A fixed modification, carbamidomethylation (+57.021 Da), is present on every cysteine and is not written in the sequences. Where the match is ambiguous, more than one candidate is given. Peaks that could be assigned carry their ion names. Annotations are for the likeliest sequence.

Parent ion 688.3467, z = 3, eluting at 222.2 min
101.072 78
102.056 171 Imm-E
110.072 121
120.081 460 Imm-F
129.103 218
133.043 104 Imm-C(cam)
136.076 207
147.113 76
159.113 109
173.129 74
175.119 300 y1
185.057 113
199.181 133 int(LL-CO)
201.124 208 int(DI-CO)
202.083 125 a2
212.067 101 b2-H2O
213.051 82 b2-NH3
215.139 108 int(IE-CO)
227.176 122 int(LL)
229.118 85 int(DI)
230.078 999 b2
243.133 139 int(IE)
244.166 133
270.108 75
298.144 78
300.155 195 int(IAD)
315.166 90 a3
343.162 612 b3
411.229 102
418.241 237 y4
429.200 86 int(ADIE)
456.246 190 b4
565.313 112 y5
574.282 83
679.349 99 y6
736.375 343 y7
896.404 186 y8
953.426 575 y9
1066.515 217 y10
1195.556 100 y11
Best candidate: DNLLIADIELGCGNFGSVR (99%)
Modified residues: only the fixed ones
Theoretical neutral mass: 2062.0153 Da
Backbone bonds with an ion: 12 of 18
Source protein: Tyrosine-protein kinase ZAP-70 (ZAP70, P43403)
Protein's organism: Homo sapiens
Order taken from the database: D1-N2, I5-I8, G16-V18

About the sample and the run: The sample derives from Homo sapiens. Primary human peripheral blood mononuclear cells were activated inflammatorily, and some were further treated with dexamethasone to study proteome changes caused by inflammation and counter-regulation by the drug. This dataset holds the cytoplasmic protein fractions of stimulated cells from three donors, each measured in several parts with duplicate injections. Sample details: material: peripheral blood mononuclear cells; treatment: inflammatory stimulation; extract: cytoplasmic protein fraction; method: Q Exactive, shotgun LC-MS/MS. Proteolytic enzyme: trypsin. The spectra were recorded with HCD fragmentation.